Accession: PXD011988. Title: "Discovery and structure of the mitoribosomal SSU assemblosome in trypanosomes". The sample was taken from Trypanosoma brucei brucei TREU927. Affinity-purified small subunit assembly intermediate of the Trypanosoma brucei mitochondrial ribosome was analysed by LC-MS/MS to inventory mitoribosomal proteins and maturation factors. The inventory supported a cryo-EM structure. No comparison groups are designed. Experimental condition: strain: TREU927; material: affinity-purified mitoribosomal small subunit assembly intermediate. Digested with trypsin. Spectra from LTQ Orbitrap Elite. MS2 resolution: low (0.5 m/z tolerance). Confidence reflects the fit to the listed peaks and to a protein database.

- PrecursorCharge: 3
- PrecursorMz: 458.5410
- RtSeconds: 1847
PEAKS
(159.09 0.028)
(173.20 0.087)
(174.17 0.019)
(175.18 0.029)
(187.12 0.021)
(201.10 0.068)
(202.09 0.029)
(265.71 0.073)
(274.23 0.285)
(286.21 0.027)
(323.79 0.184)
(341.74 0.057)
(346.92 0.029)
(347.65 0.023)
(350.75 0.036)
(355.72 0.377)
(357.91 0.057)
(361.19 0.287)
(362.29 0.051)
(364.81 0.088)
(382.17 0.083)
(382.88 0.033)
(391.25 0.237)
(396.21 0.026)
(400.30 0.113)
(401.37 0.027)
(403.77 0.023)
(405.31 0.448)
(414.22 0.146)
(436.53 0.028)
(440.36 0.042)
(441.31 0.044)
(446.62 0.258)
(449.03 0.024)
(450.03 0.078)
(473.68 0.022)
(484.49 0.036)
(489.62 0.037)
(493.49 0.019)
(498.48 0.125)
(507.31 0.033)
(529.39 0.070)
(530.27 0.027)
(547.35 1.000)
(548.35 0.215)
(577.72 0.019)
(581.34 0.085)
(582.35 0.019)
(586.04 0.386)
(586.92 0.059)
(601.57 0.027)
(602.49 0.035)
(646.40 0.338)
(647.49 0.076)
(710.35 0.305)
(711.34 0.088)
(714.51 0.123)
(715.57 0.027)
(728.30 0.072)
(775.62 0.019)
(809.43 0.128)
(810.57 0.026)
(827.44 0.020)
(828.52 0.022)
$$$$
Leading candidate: ESHNMEVWWR
Confidence: 0.98
Could also be: none close
Modifications: none; Monoisotopic mass: 1372.5983 Da; Protein: Large ribosomal subunit protein mL43 (Tb04.3I12.430, Q583E5); Observed mass: 1372.601 Da; Order not fixed by the main ion series: E1-E6
Assignments:
175.18  y1
361.19  y2
547.35  y3
274.23  y3(2+)
646.40  y4
323.79  y4(2+)
728.30  b6
364.81  b6(2+)
827.44  b7
414.22  b7(2+)
507.31  b8(2+)
581.34  b5-H2O
710.35  b6-H2O
355.72  b6-H2O(2+)
809.43  b7-H2O
405.31  b7-H2O(2+)
498.48  b8-H2O(2+)
159.09  W immonium
362.29  y2 13C
548.35  y3 13C
582.35  b5-H2O 13C
647.49  y4 13C
711.34  b6-H2O 13C
810.57  b7-H2O 13C